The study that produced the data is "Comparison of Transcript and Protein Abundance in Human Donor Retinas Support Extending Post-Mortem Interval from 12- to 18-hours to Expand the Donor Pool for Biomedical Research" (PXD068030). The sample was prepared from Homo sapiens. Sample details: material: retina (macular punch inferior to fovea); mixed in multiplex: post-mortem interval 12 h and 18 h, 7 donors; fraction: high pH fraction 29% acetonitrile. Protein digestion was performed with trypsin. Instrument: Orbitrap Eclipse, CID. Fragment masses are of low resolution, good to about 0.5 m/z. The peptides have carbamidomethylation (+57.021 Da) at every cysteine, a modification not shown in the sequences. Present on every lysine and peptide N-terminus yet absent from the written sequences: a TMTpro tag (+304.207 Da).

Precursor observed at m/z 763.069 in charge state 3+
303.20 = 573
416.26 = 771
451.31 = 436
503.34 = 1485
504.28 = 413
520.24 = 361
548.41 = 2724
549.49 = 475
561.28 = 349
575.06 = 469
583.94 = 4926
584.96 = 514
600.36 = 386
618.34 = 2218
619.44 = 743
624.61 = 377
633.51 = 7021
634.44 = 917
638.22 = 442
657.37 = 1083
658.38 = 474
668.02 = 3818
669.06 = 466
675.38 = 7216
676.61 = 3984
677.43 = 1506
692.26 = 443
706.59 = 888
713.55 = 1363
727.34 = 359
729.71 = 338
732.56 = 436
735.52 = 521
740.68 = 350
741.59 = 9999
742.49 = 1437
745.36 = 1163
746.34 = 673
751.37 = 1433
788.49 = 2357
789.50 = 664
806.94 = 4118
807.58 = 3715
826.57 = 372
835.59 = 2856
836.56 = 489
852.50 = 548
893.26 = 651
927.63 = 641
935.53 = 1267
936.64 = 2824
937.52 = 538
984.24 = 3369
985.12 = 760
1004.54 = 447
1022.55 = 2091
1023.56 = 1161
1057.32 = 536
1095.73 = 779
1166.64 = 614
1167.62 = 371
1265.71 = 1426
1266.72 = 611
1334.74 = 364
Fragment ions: 741.59 (b11-H2O(2+)), 675.38 (y6), 633.51 (b9(2+)), 583.94 (b8(2+)), 806.94 (b12(2+)), 668.02 (b10-H2O(2+)), 984.24 (b16-H2O(2+)), 835.59 (b13(2+)), 936.64 (b15(2+)), 548.41 (b7(2+)), 788.49 (y7), 618.34 (y5), 1022.55 (y9), 503.34 (y4), 751.37 (b4), 1265.71 (b9), 935.53 (y8), 1023.56 (y9+i), 657.37 (y6-H2O), 1095.73 (b7), 416.26 (y3), 619.44 (y5+i), 789.50 (y7+i), 927.63 (b15-H2O(2+)), 1166.64 (b8), 1266.72 (b9+i), 303.20 (y2), 852.50 (b5), 1057.32 (b17(2+)), 1004.54 (y9-H2O), 504.28 (y4+i), 600.36 (y5-H2O), 826.57 (b13-H2O(2+)), 1167.62 (b8+i), 1334.74 (b10-H2O), 561.28 (y10(2+))
Peptide matches:
#1 FGEITNEAVSFLGDSLQR - very high
PTMs: only the fixed ones
Share of listed intensity explained: 75%
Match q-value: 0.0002
Species: Homo sapiens
Precursor neutral mass: 2286.185 Da
Stretches of unproven order: F1-I4, N6-E7